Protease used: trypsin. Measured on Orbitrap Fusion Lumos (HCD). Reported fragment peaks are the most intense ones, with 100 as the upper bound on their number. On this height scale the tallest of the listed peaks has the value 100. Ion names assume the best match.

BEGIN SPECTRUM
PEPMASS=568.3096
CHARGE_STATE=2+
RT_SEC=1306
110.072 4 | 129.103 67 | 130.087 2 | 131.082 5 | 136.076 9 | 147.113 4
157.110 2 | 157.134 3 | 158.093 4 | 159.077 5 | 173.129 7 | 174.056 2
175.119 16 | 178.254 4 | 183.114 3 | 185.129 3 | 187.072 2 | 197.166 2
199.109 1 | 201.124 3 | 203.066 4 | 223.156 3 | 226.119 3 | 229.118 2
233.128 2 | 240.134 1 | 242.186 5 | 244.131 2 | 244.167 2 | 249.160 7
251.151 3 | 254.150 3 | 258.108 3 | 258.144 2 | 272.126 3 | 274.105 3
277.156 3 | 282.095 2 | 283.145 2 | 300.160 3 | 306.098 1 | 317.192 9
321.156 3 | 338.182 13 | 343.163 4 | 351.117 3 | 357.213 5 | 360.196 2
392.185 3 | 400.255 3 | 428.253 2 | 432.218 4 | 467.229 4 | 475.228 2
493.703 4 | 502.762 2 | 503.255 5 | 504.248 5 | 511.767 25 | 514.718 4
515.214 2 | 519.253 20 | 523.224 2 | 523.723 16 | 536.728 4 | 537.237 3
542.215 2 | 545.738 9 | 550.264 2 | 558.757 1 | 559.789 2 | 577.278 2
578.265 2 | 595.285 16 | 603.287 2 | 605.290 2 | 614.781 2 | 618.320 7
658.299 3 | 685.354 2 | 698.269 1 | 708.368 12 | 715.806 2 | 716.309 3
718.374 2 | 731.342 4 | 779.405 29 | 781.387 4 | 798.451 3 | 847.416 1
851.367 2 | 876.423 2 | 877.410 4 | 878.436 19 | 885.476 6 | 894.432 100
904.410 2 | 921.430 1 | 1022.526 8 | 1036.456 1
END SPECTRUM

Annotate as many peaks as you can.
136.076: immonium Y | 157.110: y1-H2O | 157.134: AI-CO internal | 158.093: y1-NH3 | 159.077: DA-CO internal | 175.119: y1 | 185.129: AI internal | 187.072: DA internal | 242.186: b2 | 244.131: KD internal | 258.108: QE internal | 321.156: y2-NH3 | 338.182: y2 | 357.213: b3 | 400.255: a4 | 428.253: b4 | 467.229: y3 | 502.762: y8-H2O++ | 503.255: y8-NH3++ | 511.767: y8++ | 577.278: y4-H2O | 595.285: y4 | 708.368: y5 | 779.405: y6 | 876.423: y7-H2O | 877.410: y7-NH3 | 894.432: y7 | 1022.526: y8

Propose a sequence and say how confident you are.
IKDAIQEYR
Conf.: 0.99

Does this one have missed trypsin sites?
1 left uncut: after K2.